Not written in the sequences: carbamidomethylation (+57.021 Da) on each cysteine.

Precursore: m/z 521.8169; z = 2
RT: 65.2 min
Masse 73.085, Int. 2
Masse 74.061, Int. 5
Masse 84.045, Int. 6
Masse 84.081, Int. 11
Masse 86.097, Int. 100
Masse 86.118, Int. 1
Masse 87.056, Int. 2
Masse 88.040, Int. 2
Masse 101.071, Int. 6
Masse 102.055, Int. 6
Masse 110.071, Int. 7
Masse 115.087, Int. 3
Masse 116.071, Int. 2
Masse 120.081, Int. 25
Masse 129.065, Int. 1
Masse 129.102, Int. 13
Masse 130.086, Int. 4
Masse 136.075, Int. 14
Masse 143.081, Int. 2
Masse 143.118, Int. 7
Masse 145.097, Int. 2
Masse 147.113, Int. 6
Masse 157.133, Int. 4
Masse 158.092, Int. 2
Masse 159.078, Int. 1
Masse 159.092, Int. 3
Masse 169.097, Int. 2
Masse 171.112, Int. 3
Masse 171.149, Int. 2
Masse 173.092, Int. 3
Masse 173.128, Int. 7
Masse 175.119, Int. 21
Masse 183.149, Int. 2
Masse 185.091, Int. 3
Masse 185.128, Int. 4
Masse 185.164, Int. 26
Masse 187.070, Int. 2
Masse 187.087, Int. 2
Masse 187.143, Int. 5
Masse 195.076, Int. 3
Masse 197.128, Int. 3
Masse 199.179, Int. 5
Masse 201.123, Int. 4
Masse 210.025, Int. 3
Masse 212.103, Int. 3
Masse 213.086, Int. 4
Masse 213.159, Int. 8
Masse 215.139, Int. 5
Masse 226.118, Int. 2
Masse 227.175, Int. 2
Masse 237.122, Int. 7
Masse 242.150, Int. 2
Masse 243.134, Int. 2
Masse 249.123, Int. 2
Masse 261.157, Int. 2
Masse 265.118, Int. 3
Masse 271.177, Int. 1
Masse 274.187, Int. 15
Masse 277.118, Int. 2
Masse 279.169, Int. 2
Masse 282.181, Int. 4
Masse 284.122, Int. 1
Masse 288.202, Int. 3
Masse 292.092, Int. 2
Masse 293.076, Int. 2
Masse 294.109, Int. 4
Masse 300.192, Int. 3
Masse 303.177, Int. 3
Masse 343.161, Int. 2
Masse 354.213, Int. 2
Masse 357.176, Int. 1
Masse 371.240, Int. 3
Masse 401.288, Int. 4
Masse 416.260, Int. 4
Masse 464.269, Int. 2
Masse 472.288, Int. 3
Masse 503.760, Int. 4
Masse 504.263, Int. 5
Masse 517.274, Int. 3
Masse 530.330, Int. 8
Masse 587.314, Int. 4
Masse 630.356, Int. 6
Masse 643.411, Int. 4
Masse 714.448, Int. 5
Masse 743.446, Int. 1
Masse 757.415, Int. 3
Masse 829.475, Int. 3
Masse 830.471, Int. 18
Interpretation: LVSILQDVR, 0.99
PTMs: none | Elemental formula: C46H83N13O14 | Mass error: +1.0 ppm | Intensity explained: 49% | Protein match: alanine--tRNA ligase (PANT1444_LOCUS16739, A0A7S0HVX7) | Protein positions: 50-58 | Organism: Phaeocystis antarctica | Measured neutral mass: 1041.619 Da
Peak labels:
* 86.097 = imm(L/I)
* 185.164 = a2
* 175.119 = y1
* 830.471 = y7
* 274.187 = y2
* 213.159 = b2
* 173.128 = internal-SI-CO
* 84.045 = imm(Q-NH3)
* 101.071 = imm(Q)
* 630.356 = y5
* 199.179 = internal-IL-CO
* 201.123 = internal-SI
* 282.181 = b3-H2O
* 517.274 = y4
* 300.192 = b3
* 158.092 = y1-NH3
* 227.175 = internal-IL
* 88.040 = imm(D)
* 343.161 = internal-QDV
* 242.150 = internal-LQ
* 743.446 = y6
* 357.176 = internal-LQD

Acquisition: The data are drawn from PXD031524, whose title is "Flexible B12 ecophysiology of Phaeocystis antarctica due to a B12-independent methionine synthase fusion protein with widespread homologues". The sample is from Phaeocystis antarctica. Protease: trypsin. Data were collected on Q Exactive.